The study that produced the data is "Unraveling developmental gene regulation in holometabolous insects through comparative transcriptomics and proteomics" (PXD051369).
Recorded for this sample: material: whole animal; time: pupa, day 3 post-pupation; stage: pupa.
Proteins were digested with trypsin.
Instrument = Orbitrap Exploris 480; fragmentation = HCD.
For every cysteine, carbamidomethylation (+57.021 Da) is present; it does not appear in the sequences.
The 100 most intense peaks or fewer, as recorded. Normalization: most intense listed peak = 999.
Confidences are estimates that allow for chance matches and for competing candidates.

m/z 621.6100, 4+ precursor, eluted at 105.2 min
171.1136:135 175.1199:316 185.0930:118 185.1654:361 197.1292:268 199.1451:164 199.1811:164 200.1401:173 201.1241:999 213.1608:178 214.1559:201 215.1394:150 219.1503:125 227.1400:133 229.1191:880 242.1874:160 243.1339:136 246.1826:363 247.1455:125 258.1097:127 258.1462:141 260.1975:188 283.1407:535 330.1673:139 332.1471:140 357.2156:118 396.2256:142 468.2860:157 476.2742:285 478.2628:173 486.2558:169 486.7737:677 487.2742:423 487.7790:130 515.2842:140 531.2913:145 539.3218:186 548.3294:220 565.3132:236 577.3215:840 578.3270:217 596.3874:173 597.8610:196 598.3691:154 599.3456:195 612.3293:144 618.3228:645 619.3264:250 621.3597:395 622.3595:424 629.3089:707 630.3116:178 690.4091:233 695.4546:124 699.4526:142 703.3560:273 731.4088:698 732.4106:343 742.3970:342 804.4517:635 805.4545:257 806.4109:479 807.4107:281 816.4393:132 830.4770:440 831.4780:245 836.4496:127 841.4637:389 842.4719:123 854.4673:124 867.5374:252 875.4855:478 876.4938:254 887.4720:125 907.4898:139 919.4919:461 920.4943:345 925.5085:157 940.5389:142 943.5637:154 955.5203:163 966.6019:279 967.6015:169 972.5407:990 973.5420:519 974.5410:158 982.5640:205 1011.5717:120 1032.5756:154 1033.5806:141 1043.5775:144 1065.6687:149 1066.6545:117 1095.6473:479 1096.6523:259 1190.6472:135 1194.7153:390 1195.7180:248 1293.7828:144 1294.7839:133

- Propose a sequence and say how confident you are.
  VETGVLKPGTIVVFAPANITTEVK, probability 99%

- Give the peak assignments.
  - 201.1241: a2
- 972.5407: y9
- 229.1191: b2
- 577.3215: y5
- 486.7737: y9++
- 804.4517: y7
- 283.1407: internal PAN
- 973.5420: y9 13C
- 1095.6473: b11
- 875.4855: y8
- 830.4770: y16++
- 487.2742: y9++ 13C
- 1194.7153: b12
- 246.1826: y2
- 185.1654: internal VL-CO
- 476.2742: y4
- 197.1292: internal TI-H2O
- 1096.6523: b11 13C
- 805.4545: y7 13C
- 876.4938: y8 13C
- 1195.7180: b12 13C
- 690.4091: y6
- 548.3294: b11++
- 578.3270: y5 13C
- 982.5640: b10
- 597.8610: b12++
- 599.3456: b6
- 539.3218: b11-H2O++
- 213.1608: internal VL
- 478.2628: y9-NH3++
- 486.2558: b5
- 199.1451: internal VV
- 955.5203: y9-NH3
- 242.1874: internal LK
- 974.5410: y9 13C2
- 468.2860: internal PGTIV
- 215.1394: internal TI
- 1293.7828: b13
- 1043.5775: y10
- 396.2256: internal PANI
- 258.1462: internal TGV
- 332.1471: internal TTE
- 330.1673: b3
- 1190.6472: y11
- 1294.7839: b13 13C
- 487.7790: y9++ 13C2
- 219.1503: internal VF-CO
- 247.1455: internal VF
- 357.2156: y3-H2O

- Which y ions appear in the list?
  y2, y4, y5, y6, y7, y8, y9, y10, y11 and y16.

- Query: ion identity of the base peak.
  m/z 201.1241: a2, the first 2 residues (VE), charge 1+, minus CO.